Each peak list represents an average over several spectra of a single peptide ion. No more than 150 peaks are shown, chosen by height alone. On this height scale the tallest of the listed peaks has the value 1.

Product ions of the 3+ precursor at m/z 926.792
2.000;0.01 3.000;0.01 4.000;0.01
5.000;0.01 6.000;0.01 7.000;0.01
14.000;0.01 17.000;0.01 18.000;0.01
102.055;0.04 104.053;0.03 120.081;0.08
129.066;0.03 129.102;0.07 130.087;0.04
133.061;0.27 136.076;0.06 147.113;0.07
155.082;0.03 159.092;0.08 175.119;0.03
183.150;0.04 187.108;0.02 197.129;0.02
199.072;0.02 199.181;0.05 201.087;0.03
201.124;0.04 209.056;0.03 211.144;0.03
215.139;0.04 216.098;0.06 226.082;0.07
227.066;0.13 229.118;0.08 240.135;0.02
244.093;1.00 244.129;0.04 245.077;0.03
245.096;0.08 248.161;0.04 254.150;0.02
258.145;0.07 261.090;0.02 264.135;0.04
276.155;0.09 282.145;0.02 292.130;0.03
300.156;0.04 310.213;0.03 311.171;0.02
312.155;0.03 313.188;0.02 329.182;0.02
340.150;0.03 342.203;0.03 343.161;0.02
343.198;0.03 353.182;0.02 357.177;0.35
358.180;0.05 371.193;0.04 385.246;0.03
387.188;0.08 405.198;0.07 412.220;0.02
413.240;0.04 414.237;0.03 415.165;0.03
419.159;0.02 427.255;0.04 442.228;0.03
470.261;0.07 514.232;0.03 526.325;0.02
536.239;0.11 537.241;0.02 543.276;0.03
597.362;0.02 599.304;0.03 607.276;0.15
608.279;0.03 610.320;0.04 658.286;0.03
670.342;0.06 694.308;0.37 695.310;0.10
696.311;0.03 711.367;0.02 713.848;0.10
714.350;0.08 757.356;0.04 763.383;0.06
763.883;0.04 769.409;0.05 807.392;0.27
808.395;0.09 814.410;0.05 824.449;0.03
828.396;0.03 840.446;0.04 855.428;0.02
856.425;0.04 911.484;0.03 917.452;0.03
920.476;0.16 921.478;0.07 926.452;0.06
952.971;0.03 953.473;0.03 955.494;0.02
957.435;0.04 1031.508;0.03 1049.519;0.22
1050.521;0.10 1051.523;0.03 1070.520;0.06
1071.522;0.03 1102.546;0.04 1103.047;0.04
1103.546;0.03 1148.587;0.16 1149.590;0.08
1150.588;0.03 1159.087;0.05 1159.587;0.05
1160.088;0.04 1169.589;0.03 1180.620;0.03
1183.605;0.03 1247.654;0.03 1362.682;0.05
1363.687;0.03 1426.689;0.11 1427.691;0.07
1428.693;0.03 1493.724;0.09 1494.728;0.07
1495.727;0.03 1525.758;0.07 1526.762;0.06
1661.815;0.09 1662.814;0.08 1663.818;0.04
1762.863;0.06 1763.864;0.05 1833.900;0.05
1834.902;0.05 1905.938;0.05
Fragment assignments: 147.113: y1 | 276.155: y2 | 405.198: y3 | 536.239: y4 | 607.276: y5 | 694.308: y6 | 807.392: y7 | 920.476: y8 | 1049.519: y9 | 1148.587: y10 | 1247.654: y11 | 1362.682: y12 | 1493.724: y13 | 244.093: b2 | 357.177: b3 | 470.261: b4 | 599.304: b5 | 670.342: b6 | 769.409: b7 | 840.446: b8 | 911.484: b9 | 129.102: y1-H2O | 130.087: y1-NH3 | 258.145: y2-H2O | 387.188: y3-H2O | 1031.508: y9-H2O | 226.082: b2-H2O | 227.066: b2-NH3 | 340.150: b3-NH3 | 216.098: a2 | 329.182: a3 | 201.087: int EA | 201.124: int IS | 229.118: int VE | 244.129: int S(cam)V | 261.090: int ME | 282.145: int EAV-H2O | 300.156: int EAV | 313.188: int AVAA | 342.203: int VEL | 371.193: int EAVA | 385.246: int LISA | 413.240: int IEAV | 419.159: int SAME | 427.255: int IIEA | 102.055: E immonium | 104.053: M immonium | 245.096: b2 isotope | 358.180: b3 isotope | 537.241: y4 isotope | 608.279: y5 isotope | 695.310: y6 isotope | 696.311: y6 2nd isotope | 808.395: y7 isotope | 921.478: y8 isotope | 1050.521: y9 isotope | 1051.523: y9 2nd isotope | 1149.590: y10 isotope | 1150.588: y10 2nd isotope | 1363.687: y12 isotope | 1494.728: y13 isotope | 1495.727: y13 2nd isotope
Top hit: DQIIEAVAAMS(cam)VMDVVELISAMEEK 99%
Chemical formula: C118H200N28O42S3
Calculated mass: 2777.3537 Da
Matched intensity: 62%
Organism: Escherichia coli

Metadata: Organism of origin: Escherichia coli. Fragmentation | HCD.